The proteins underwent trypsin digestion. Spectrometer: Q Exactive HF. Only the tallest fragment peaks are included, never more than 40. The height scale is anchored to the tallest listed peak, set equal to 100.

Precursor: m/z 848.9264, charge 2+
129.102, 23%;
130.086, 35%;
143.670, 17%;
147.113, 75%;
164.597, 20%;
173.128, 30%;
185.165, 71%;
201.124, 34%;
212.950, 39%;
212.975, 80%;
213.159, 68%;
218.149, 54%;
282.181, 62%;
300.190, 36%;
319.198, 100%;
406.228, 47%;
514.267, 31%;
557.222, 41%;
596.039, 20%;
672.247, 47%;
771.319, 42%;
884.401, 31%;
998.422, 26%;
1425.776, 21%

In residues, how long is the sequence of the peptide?
16 residues long.

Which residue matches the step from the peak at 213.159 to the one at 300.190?
The match is serine (S): gap 87.031, residue mass 87.032.

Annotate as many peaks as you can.
147.113  y1 +K
218.149  y2 +A
319.198  y3 +T
406.228  y4 +S
557.222  y5 +C[+47.9847]
672.247  y6 +D
771.319  y7 +V
884.401  y8 +L
213.159  b2 +LV
300.190  b3 +S
129.102  y1-H2O
130.086  y1-NH3
201.124  y2-NH3
282.181  b3-H2O
185.165  a2

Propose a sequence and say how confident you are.
LVSLSAQNLVDC[+47.9847]STAK (prob. 90%)